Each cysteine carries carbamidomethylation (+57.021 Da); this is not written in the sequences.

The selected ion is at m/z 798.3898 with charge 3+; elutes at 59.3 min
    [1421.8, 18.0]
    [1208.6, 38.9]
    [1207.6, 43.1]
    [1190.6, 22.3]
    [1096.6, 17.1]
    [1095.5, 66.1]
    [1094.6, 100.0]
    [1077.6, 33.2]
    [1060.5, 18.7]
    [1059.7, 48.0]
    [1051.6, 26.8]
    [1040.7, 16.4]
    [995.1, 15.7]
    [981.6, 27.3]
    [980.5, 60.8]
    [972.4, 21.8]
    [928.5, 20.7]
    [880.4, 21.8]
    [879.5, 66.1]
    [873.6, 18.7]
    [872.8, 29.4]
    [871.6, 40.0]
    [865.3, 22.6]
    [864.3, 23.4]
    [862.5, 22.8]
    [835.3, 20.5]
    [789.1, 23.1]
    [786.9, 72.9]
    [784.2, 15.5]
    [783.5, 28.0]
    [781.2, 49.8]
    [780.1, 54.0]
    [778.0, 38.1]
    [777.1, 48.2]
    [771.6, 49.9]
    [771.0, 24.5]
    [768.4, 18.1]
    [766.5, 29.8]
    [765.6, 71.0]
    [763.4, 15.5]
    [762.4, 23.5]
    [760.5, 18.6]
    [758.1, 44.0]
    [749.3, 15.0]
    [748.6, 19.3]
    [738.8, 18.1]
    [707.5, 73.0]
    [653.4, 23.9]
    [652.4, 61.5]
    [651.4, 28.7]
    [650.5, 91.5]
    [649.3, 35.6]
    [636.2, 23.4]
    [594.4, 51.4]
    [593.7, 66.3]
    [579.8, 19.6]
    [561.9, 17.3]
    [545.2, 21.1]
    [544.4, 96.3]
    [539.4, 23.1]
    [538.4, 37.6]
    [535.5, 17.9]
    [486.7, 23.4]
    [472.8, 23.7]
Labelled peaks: {"y4": 538.4, "y5 +N": 652.4, "y6 +L": 765.6, "y7 +N": 879.5, "y8 +T": 980.5, "y9 +N": 1094.6, "y10 +I": 1207.6, "y12 +DV": 1421.8, "y13(2+) +H": 780.1, "y17(2+)": 1059.7, "b5": 649.3, "b6 +W": 835.3, "b7 +H": 972.4, "b7(2+)": 486.7, "b8(2+) +D": 544.4, "b9(2+) +V": 593.7, "b10(2+) +I": 650.5, "b11(2+) +N": 707.5, "b12(2+) +T": 758.1, "b14(2+) +NL": 871.6, "y10-NH3": 1190.6, "y13-H2O(2+)": 771.0, "y7-NH3 or b14-H2O(2+)": 862.5, "b15(2+) or y15-H2O(2+)": 928.5, "y5 13C": 653.4, "y6 13C": 766.5, "y7 13C": 880.4, "y8 13C": 981.6, "y9 13C": 1095.5, "y10 13C": 1208.6}
Ranking: {"M[Oxidation]KDEEWHDVINTNLNSLYR": "99%"}
PTMs: oxidation on M1; Molecular formula: C103H157N29O35S; Monoisotopic mass: 2392.1118 Da; Bonds covered: 12 of 18; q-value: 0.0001; Observed mass: 2392.148 Da; Residues the ladder does not order: M1-K2, D3-E5, S16-R19

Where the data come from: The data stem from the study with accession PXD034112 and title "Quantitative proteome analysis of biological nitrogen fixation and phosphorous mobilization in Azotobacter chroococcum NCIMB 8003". The digest was prepared with trypsin. Instrument: Orbitrap Fusion; fragmentation: CID. Fragment masses are of low resolution, good to about 0.5 m/z.